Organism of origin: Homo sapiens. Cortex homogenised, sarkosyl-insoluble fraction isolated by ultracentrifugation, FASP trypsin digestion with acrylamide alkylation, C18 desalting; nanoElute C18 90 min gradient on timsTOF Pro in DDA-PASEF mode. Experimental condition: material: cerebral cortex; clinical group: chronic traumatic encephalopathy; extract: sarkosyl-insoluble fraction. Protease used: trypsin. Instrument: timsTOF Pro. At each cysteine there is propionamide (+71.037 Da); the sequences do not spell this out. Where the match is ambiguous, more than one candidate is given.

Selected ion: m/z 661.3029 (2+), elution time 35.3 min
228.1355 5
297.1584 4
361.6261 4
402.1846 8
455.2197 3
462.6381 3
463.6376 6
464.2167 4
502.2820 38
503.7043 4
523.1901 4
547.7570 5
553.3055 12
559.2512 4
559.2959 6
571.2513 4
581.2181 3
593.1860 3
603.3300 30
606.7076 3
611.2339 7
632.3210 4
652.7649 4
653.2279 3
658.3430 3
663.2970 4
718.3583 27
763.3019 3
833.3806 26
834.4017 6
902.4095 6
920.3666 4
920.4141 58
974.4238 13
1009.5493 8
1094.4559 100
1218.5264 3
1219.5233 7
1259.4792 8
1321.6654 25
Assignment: NLCSDDTPMVR 0.99
Modifications: only the fixed ones
Elemental formula: C52H88N16O20S2
Backbone bonds with an ion: 6 of 10
From protein: Serine/threonine-protein phosphatase 2A 65 kDa regulatory subunit A alpha isoform (PPP2R1A, P30153)
Protein positions: 172-182
Observed mass: 1320.591 Da
Residues whose order the peaks leave open: N1-L2, P8-R11
Ions assigned: 228.14 is b2; 402.18 is b3; 502.28 is y4; 603.33 is y5; 718.36 is y6; 833.38 is y7; 902.41 is y8-H2O; 920.41 is y8; 1094.46 is y9